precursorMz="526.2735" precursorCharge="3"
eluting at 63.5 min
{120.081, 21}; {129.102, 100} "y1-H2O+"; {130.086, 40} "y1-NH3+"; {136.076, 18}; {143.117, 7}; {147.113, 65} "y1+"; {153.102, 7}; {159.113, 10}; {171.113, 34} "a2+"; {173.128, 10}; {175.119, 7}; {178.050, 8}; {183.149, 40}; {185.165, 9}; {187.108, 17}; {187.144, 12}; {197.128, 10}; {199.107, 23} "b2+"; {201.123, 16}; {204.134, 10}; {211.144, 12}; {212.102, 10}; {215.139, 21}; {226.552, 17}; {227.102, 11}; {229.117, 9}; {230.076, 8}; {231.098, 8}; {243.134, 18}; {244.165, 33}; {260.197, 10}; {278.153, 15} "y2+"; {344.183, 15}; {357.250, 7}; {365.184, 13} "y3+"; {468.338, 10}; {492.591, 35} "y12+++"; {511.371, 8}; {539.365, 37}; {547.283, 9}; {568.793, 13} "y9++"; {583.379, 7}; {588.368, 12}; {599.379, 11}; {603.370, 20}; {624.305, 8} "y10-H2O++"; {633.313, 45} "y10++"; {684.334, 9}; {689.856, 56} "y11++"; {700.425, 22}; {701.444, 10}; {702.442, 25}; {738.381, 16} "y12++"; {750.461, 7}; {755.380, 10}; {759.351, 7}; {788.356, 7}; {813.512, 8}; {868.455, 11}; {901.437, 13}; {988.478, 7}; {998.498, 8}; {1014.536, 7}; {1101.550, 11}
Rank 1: TPLEMERIEISMK
Est. probability: 0.99
Runners-up: none
PTMs: none | Molecular formula: C67H117N17O22S2 | Error: -0.9 ppm | Matched intensity: 41% | Cleavages seen: 7 of 12 | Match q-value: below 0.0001 | From protein: Cell division protein FtsA (Ferpe_0379, H9UAH6) | Position in protein: 225-237 | Taxon: Fervidobacterium pennivorans | Residues whose order the peaks leave open: M5-I10

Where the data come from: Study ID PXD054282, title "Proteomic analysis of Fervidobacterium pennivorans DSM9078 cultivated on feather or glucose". Sample from Fervidobacterium pennivorans DSM 9078. Sample conditions: strain: DSM 9078; genome: CP003260. Peptides were generated by digestion with trypsin. What were the spectra measured on? Orbitrap Exploris 480.